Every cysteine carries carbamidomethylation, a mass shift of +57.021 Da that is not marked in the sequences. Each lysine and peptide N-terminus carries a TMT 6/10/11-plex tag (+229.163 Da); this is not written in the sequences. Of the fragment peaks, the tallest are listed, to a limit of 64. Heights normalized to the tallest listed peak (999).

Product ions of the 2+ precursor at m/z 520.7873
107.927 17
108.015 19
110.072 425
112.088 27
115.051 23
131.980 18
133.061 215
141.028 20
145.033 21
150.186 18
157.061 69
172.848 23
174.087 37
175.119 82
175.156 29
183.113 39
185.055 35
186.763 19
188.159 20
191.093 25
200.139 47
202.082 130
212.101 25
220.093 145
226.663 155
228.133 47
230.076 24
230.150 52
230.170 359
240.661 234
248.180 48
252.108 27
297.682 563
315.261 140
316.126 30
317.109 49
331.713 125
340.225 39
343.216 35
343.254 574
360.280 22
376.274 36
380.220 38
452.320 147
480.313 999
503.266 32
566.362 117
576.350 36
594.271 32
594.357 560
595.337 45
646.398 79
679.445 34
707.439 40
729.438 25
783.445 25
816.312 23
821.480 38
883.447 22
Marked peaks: y1 at 133.061 | y2 at 220.093 | b1 at 343.254 | b2 at 480.313 | b3 at 594.357 | b4 at 707.439 | b5 at 821.480 | y1-H2O at 115.051 | y2-H2O at 202.082 | y3-H2O at 316.126 | y3-NH3 at 317.109 | b3-H2O at 576.350 | a1 at 315.261 | a2 at 452.320 | a3 at 566.362 | a4 at 679.445 | internal NL-CO at 200.139 | internal NL at 228.133 | internal HN at 252.108 | Imm-H at 110.072 | intact tag at 230.170
Call: LHNLNSN
Probability: 99%
Molecular formula: C41[13C]4H74N13[15N]O14
Error: -1.2 ppm
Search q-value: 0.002
Observed mass: 1039.560 Da
Cleavage: one end was not made by the enzyme

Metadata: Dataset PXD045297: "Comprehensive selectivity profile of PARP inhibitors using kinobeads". The material is from Homo sapiens. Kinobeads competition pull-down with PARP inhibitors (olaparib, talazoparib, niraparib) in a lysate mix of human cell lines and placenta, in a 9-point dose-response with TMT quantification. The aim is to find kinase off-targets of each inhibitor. Conditions of this sample: material: lysate mix of HEK293, K-562, HepG2 cells and placenta; method: kinobeads pull-down, TMT labelled. Proteolysis: trypsin.